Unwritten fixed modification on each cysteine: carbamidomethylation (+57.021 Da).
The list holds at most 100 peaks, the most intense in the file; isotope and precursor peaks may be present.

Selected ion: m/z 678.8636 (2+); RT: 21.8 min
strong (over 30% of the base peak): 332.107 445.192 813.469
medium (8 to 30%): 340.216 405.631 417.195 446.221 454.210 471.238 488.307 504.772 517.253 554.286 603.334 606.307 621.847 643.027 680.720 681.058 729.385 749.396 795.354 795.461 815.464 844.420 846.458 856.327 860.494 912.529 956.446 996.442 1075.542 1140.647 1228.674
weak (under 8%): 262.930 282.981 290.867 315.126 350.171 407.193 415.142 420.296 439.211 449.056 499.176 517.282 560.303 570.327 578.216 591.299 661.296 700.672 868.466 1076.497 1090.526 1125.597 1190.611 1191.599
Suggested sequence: DTDIVPIDELVK (confident)
PTMs: none | Chemical formula: C60H101N13O22 | Precursor error: -4.2 ppm | Cleavages seen: 6 of 11 | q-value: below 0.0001 | Protein's organism: Saccharomyces cerevisiae | Precursor neutral mass: 1355.713 Da | Order not shown by the fragments: D1-T2, P6-I7, E9-K12
Assigned peaks: b(3) 332.11, a(4) 417.20, b(4) 445.19, y(4) 488.31, y(5) 603.33, y(7)-H2O 795.46, y(7) 813.47, y(8) 912.53, y(10) 1140.65

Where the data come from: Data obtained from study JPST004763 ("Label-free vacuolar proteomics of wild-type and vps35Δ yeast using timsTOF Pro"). Organism of origin: Saccharomyces cerevisiae. Recorded for this sample: strain: BY4741; material: isolated vacuoles; genotype: vps35 deletion; time: stationary phase. Digested with trypsin. Measurements were performed with timsTOF Pro as the instrument.